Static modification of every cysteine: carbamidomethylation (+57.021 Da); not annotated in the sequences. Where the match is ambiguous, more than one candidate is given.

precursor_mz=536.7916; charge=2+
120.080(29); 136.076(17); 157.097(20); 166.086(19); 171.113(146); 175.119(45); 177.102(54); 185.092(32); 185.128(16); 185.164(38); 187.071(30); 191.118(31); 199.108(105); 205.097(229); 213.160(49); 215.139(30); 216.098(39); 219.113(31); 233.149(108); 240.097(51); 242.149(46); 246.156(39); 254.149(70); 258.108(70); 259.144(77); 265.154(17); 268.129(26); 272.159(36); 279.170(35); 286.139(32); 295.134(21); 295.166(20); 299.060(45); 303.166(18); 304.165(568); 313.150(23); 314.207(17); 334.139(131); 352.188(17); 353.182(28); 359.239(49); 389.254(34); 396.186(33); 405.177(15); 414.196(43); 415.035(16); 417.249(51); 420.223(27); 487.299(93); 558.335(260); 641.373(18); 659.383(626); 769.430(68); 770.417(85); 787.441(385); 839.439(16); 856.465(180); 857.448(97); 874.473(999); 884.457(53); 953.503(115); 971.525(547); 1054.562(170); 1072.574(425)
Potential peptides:
- TPSQTAQIAR | 0.99
Modifications: none
Molecular formula: C44H77N15O16
Bonds covered: 9 of 9
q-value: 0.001
Organism: Schaalia odontolytica
Stretches of unproven order: none
Explained peaks:
  157.10 int PS-28
  171.11 a2
  175.12 y1
  185.09 int PS
  185.13 int IA
  199.11 b2
  216.10 int SQ
  242.15 int QI
  246.16 y2
  268.13 b3-18
  286.14 b3
  313.15 int PSQ
  359.24 y3
  396.19 b4-18
  414.20 b4
  487.30 y4
  558.34 y5
  641.37 y6-18
  659.38 y6
  769.43 y7-18
  770.42 y7-17
  787.44 y7
  856.47 y8-18
  857.45 y8-17
  874.47 y8
  971.53 y9
  1072.57 prec

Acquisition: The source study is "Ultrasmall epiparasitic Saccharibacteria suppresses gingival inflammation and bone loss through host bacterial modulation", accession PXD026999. Species of origin: Schaalia odontolytica. The protein sample was treated with trypsin for digestion. Instrument: Orbitrap Fusion.